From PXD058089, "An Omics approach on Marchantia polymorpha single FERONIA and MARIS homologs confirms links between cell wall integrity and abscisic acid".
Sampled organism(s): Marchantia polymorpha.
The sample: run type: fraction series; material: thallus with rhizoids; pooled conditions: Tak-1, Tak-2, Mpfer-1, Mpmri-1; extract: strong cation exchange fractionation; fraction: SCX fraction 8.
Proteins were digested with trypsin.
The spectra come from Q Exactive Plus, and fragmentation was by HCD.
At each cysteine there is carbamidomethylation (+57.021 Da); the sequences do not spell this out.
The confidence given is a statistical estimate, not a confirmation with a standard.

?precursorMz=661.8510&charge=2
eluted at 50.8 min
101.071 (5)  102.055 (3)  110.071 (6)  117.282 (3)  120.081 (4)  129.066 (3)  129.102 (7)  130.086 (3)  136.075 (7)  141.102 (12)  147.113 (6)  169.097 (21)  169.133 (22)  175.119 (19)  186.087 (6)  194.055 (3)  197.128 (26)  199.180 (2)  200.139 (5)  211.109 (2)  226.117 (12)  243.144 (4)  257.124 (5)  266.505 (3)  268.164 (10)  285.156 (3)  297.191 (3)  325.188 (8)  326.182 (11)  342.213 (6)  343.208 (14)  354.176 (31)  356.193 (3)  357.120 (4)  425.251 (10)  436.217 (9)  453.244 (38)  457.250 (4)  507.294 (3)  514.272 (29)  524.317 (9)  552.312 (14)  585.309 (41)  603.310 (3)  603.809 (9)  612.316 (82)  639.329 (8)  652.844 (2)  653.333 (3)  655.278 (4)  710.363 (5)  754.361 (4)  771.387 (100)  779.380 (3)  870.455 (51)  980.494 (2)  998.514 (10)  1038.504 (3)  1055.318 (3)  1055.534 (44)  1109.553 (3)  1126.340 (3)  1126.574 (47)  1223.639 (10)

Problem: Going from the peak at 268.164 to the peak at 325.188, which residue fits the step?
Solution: The residue matching the gap of 57.024 is glycine (G), residue mass 57.021.

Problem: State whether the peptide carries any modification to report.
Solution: No, none to report.

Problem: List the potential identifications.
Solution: VPAGQVWAGNPAR
Chance of being right: 99%

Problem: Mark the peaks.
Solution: [(101.071, "imm. Q"), (129.066, "AG internal"), (141.102, "PA-CO internal"), (169.097, "PA internal"), (169.133, "a2"), (175.119, "y1"), (186.087, "GQ internal"), (197.128, "b2"), (226.117, "PAG internal"), (257.124, "AGQ internal"), (268.164, "b3"), (285.156, "GQV internal"), (297.191, "a4"), (325.188, "b4"), (326.182, "y3-NH3"), (343.208, "y3"), (354.176, "PAGQ internal"), (356.193, "AGQV internal"), (425.251, "a5"), (436.217, "b5-NH3"), (453.244, "b5"), (457.250, "y4"), (514.272, "y5"), (524.317, "a6"), (552.312, "b6"), (585.309, "y6"), (603.809, "y12-NH3^2"), (612.316, "y12^2"), (652.844, "prec-H2O^2"), (653.333, "prec-NH3^2"), (754.361, "y7-NH3"), (771.387, "y7"), (870.455, "y8"), (980.494, "b10"), (998.514, "y9"), (1038.504, "y10-NH3"), (1055.534, "y10"), (1109.553, "y11-NH3"), (1126.574, "y11")]

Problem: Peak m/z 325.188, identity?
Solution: The ion b4 gives the peak at m/z 325.188; it corresponds to the first 4 residues (VPAG), charge 1+.